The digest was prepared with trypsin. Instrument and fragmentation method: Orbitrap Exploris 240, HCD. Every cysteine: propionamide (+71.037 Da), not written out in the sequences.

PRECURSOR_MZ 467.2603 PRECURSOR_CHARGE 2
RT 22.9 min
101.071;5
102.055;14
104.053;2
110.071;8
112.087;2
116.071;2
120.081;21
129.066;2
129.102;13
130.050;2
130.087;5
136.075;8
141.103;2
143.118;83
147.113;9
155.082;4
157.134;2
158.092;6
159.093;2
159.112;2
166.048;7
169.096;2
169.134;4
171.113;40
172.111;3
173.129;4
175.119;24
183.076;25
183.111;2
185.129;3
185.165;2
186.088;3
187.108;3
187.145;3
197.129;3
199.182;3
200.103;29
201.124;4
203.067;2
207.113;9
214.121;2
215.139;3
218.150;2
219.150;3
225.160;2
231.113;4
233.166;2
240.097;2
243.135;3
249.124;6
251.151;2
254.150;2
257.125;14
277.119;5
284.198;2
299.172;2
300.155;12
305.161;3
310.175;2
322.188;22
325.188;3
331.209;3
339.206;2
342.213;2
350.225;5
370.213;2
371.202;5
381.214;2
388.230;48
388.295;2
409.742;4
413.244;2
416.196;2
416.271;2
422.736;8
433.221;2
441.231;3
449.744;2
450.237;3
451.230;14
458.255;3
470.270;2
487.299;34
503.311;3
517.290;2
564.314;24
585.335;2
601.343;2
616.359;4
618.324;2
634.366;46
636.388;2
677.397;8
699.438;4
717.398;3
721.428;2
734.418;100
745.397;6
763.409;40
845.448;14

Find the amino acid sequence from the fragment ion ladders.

Neutral mass 932.506 Da (precursor m/z 467.2603, 2+).

y ladder as read from the C-terminus, with water plus a proton (19.018) as the base:
y1 175.119: +156.101 = R
y2 322.188: +147.069 = F
y3 451.230: +129.042 = E
y4 564.314: +113.084 = L/I
y5 677.397: +113.083 = L/I
y6 734.418: +57.021 = G
MH+ - last y ion: 199.10 = a gap that may be A + Q (this step gives no order)

We read the b series from the N-terminus, starting from a proton (1.007):
b2 200.103: +199.096 = a gap that may be A + Q (this step gives no order)
b3 257.125: +57.022 = G
b4 370.213: +113.088 = L/I

Together the steps give <gap 199.096>GLLEFR, with each open stretch written as its mass. Any L could be I.

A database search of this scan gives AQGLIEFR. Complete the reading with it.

AQ accounts for the 199.096 gap (calc. 199.096).
Whole peptide: calculated 932.508 Da, measured 932.506.

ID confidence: almost certain
Fragment matches: [(734.418, "y6"), (200.103, "b2"), (183.076, "b2-NH3"), (564.314, "y4"), (175.119, "y1"), (322.188, "y2"), (120.081, "imm. F"), (845.448, "y7-NH3"), (102.055, "imm. E"), (257.125, "b3"), (451.230, "y3"), (422.736, "y7-H2O²⁺"), (677.397, "y5"), (158.092, "y1-NH3"), (101.071, "imm. Q"), (305.161, "y2-NH3"), (172.111, "a2"), (717.398, "y6-NH3"), (458.255, "p-H2O²⁺"), (342.213, "a4"), (240.097, "b3-NH3"), (284.198, "internal GLI"), (299.172, "internal QGL"), (339.206, "y5²⁺"), (370.213, "b4"), (112.087, "imm. R-NH3"), (433.221, "y3-H2O")]